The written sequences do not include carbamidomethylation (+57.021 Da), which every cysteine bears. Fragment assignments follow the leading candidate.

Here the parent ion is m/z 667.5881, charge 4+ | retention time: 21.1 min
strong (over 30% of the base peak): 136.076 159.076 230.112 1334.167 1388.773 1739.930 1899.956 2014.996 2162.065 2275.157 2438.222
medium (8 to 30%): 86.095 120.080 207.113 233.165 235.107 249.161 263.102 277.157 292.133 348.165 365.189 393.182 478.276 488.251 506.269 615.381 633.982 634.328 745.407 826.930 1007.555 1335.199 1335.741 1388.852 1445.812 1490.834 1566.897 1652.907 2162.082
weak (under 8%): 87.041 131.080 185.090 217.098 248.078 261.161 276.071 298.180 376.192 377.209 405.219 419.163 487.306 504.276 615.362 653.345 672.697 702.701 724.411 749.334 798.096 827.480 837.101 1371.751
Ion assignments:
| m/z | ion |
|---|---|
| 86.10 | Imm-L/I |
| 120.08 | Imm-F |
| 131.08 | a2 |
| 136.08 | Imm-Y |
| 159.08 | b2 |
| 207.11 | internal AY-CO |
| 230.11 | b3 |
| 233.17 | internal LF-CO |
| 235.11 | internal AY |
| 248.08 | internal CS |
| 249.16 | internal YL-CO |
| 261.16 | internal LF |
| 263.10 | internal FD |
| 276.07 | internal DC |
| 277.16 | internal YL |
| 292.13 | internal GAY |
| 365.19 | a4 |
| 376.19 | internal LFD |
| 393.18 | b4 |
| 405.22 | internal GAYL |
| 478.28 | a5 |
| 487.31 | y4 |
| 488.25 | b5-H2O |
| 504.28 | y9 2+ |
| 506.27 | b5 |
| 615.36 | y5 |
| 633.98 | y16 3+ |
| 634.33 | y16 3+ iso1 |
| 653.35 | b6 |
| 745.41 | y13 2+ |
| 826.93 | y14 2+ |
| 837.10 | y21 3+ |
| 1007.56 | y9 |
| 1334.17 | precursor 2+ |
| 1371.75 | y12-NH3 |
| 1388.77 | y12 |
| 1652.91 | y14 |
| 1739.93 | y15 |
| 1899.96 | y16 |
| 2015.00 | y17 |
| 2162.07 | y18 |
| 2275.16 | y19 |
| 2438.22 | y20 |
Assignment: TGAYLFDCSYTPQRPGTHQVNVR
Probability correct: 99%
Mods: only the fixed ones
Precursor error: +21.5 ppm
Matched intensity: 82%

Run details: Species of origin: Schistosoma haematobium. The sample: run type: fraction series; strain: Egyptian strain; extract: OFFGEL fraction, trypsin digest; fraction: 22. Proteins were proteolysed with trypsin. Data were collected on TripleTOF 5600.